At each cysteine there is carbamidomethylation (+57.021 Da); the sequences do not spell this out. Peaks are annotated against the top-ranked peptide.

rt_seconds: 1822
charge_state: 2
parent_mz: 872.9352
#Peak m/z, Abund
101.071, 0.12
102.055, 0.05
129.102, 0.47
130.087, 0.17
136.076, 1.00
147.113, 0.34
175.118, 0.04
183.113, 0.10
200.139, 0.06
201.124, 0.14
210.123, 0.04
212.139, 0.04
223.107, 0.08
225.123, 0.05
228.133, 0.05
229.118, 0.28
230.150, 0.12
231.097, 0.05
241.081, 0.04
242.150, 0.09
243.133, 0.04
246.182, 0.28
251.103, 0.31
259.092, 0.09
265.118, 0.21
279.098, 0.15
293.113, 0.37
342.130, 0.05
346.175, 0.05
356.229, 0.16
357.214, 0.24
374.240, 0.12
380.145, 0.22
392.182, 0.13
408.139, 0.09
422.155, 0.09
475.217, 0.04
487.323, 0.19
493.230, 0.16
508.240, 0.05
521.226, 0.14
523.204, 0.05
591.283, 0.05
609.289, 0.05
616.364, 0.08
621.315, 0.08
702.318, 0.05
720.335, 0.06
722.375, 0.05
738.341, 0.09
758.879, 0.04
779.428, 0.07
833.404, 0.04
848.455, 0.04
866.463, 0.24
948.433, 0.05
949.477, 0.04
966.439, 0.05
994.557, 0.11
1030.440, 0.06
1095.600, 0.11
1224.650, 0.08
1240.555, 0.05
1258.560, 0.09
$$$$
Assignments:
- y1 +K, 147.113
- y2 +V, 246.182
- y3 +Q, 374.240
- y4 +I, 487.323
- y5 +E, 616.364
- y6 +Y, 779.428
- y7 +S, 866.463
- y8 +K, 994.557
- y9 +T, 1095.600
- y10 +E, 1224.650
- y12++ +YE, 758.879
- b2 +LD, 229.118
- b3 +Y, 392.182
- b4 +E, 521.226
- b8, 966.439
- b10 +YE, 1258.560
- y1-H2O, 129.102
- y1-NH3, 130.087
- y3-H2O, 356.229
- y3-NH3, 357.214
- y7-H2O, 848.455
- b8-H2O, 948.433
- b8-NH3++, 475.217
- a2, 201.124
- a4, 493.230
- internal QV-CO, 200.139
- internal TK-H2O, 212.139
- internal SY-CO, 223.107
- internal EI-H2O, 225.123
- internal QV, 228.133
- internal TK, 230.150
- internal ET, 231.097
- internal EE-H2O, 241.081
- internal IQ, 242.150
- internal EI, 243.133
- internal SY, 251.103
- internal EE, 259.092
- internal YE-CO, 265.118
- internal DY, 279.098
- internal YE, 293.113
- internal SYE, 380.145
- internal DYE, 408.139
- internal YEE, 422.155
- internal KSYE, 508.240
- internal YEET, 523.204
- immonium Q, 101.071
- immonium E, 102.055
- immonium Y, 136.076
Candidate: LDYEETKSYEIQVK
Confidence: secure
Theoretical neutral mass: 1743.8567 Da; Intensity explained: 89%; Measured neutral mass: 1743.856 Da; Order taken from the database: L1-D2

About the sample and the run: Precursor fragmentation: HCD. The peptides are synthetic standards.